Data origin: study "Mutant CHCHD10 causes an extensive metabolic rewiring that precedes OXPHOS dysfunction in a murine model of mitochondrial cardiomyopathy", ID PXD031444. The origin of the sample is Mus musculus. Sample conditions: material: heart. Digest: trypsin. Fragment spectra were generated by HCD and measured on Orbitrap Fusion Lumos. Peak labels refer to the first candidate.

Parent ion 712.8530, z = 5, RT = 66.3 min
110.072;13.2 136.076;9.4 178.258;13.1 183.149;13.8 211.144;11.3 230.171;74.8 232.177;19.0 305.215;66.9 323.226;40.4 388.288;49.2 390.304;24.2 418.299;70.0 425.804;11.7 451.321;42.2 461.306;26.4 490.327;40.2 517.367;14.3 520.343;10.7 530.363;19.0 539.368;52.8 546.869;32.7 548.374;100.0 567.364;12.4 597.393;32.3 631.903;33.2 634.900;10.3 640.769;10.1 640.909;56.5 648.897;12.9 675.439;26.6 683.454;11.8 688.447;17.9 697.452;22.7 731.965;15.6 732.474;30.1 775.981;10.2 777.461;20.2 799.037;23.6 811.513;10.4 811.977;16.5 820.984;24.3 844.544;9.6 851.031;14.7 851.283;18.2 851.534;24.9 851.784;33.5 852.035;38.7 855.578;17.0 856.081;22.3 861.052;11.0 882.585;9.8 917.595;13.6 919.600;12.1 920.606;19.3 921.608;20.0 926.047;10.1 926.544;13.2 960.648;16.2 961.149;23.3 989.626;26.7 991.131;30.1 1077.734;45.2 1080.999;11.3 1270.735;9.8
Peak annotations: 451.32 y1 +K(tmtpro), 548.37 y2 +P, 1077.73 y4 +PK(tmtpro), 539.37 y4++, 799.04 y6++ +SK(tmtpro), 855.58 y7++ +I, 960.65 y9++ +PI, 640.77 y9+++, 418.30 b1 +(tmtpro)-I, 425.80 b2++ +K(tmtpro), 490.33 b3++ +E, 546.87 b4++ +L, 597.39 b5++ +T, 640.91 b6++ +S, 697.45 b7++ +I, 777.46 b8++ +C(cam), 820.98 b9++ +S, 926.05 b11++ +PI, 530.36 y2-H2O, 631.90 b6-H2O++, 688.45 b7-H2O++, 811.98 b9-H2O++, 390.30 a1, 183.15 PI-CO internal, 211.14 PI internal, 520.34 SK(tmtpro) internal, 675.44 K(tmtpro)EL internal, 305.22 cleaved tag, 856.08 y7++ isotope, 926.54 b11++ isotope, 961.15 y9++ isotope
Best candidate: (tmtpro)-IK(tmtpro)ELTSIC(cam)SPIISK(tmtpro)PK(tmtpro)PK(tmtpro)
Assignment confidence: firm, 99%
Modified residues: a TMTpro tag on the N-terminus, a TMTpro tag on K2, carbamidomethylation on C8, a TMTpro tag on K14, a TMTpro tag on K16 and a TMTpro tag on K18
Molecular formula: C132[13C]35H288N28[15N]10O41S
Intensity explained: 58%
Backbone bonds with an ion: 14 of 17
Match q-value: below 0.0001
Source protein: Heat shock 70 kDa protein 4 (Hspa4, Q61316)
Organism: Mus musculus
Neutral mass: 3559.229 Da